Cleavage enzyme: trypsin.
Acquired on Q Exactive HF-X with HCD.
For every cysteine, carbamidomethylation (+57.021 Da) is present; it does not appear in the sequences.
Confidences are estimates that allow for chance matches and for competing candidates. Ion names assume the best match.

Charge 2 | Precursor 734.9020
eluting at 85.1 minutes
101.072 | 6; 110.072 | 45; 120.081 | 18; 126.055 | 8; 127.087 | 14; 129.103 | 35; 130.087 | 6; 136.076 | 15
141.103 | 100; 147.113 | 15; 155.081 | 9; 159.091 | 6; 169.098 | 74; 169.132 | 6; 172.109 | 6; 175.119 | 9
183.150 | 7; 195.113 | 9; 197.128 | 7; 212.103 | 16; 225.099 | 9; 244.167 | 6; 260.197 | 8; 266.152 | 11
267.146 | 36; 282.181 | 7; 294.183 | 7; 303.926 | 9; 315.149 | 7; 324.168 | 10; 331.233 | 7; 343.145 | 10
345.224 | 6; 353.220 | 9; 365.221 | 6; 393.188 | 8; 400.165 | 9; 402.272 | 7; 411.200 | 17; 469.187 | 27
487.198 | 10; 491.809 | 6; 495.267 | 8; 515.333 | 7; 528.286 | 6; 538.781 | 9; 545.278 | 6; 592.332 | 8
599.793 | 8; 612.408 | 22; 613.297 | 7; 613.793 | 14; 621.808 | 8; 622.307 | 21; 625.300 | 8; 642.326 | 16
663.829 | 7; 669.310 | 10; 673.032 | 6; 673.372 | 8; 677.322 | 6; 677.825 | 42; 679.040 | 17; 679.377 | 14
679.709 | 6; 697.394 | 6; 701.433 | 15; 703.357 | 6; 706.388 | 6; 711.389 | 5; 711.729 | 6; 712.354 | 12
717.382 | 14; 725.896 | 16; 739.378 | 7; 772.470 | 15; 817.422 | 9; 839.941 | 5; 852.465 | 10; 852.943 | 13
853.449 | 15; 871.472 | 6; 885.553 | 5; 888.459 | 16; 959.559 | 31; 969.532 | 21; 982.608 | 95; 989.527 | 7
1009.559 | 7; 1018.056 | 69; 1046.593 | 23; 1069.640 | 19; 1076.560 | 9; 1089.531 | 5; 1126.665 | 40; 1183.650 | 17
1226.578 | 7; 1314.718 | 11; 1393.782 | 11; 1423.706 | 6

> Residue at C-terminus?
Arginine [R].

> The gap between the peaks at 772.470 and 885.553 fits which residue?
Peak-to-peak difference 113.083; matches leucine or isoleucine (L/I), residue mass 113.084.

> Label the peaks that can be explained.
982.608 = y10 | 1126.665 = y12 | 469.187 = b6-H2O | 1069.640 = y11 | 212.103 = b3 | 725.896 = parent-H2O++ | 701.433 = y7 | 772.470 = y8 | 127.087 = a2 | 1393.782 = y15-H2O | 1314.718 = y14 | 343.145 = b4 | 487.198 = b6 | 175.119 = y1 | 155.081 = b2 | 400.165 = b5 | 315.149 = a4 | 515.333 = y5 | 282.181 = PLA internal | 345.224 = y3 | 697.394 = y15-H2O++ | 706.388 = y15++ | 491.809 = y10++ | 885.553 = y9

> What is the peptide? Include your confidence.
#1 GPGMGSPLASVAVVAR (almost certain)
Probably co-isolated: APPPVAYNPIHSPSYPLAAIK (3+), giving 147.113 = y1 | 169.098 = b2 | 260.197 = y2 | 266.152 = b3 | 331.233 = y3 | 402.272 = y4 | 612.408 = y6 | 959.559 = y9 | 1046.593 = y10 | 1183.650 = y11